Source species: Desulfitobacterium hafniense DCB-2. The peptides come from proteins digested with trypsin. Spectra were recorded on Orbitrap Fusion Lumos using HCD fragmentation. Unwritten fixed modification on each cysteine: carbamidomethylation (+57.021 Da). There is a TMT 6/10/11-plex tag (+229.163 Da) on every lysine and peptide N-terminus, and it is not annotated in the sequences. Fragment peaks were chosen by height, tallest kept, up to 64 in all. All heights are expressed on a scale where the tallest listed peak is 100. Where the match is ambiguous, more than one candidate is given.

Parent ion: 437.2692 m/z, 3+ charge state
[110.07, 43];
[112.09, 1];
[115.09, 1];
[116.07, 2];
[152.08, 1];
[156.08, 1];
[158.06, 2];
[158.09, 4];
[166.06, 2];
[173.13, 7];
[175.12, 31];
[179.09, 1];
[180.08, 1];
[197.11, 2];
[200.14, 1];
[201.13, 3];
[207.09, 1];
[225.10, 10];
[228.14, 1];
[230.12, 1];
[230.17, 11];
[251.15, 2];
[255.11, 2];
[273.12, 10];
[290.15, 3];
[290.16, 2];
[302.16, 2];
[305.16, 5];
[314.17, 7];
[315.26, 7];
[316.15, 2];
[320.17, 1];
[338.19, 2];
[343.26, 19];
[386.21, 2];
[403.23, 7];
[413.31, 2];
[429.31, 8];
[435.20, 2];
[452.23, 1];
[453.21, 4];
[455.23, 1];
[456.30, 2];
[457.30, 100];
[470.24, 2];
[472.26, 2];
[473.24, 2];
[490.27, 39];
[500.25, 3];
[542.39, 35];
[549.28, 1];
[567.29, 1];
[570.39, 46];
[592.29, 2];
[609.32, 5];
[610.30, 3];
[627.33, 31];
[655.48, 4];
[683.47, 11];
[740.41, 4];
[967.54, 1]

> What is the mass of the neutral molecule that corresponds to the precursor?
The expression (m/z − 1.00728) × 3 evaluates to 1308.786 Da.

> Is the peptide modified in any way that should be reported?
None to report.

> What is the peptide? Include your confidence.
INLIHSLDR
Estimated confidence: very high

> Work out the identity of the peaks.
y1 175.12, y2 290.15, y3 403.23, y4 490.27, y5 627.33, y5 2+ 314.17, y6 740.41, y8 967.54, b1 343.26, b2 457.30, b3 570.39, b4 683.47, y1-NH3 158.09, y2-NH3 273.12, y3-NH3 386.21, y4-H2O 472.26, y4-NH3 473.24, y5-H2O 609.32, y5-NH3 610.30, y5-H2O 2+ 305.16, a1 315.26, a2 429.31, a3 542.39, a4 655.48, internal SL-CO 173.13, internal HS-CO 197.11, internal NL-CO 200.14, internal SL 201.13, internal HS-H2O 207.09, internal HS 225.10, internal NL 228.14, internal IH 251.15, internal SLD 316.15, internal IHS-H2O 320.17, internal IHS 338.19, internal HSLD 453.21, imm(H) 110.07, imm(R-NH3) 112.09, cleaved tag 230.17

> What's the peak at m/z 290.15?
m/z 290.15 is due to y2, that is, the last 2 residues (DR), charge 1+.

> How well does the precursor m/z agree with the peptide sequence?
Calc. m/z 437.2645, error +10.7 ppm.

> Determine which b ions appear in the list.
b1, b2, b3 and b4.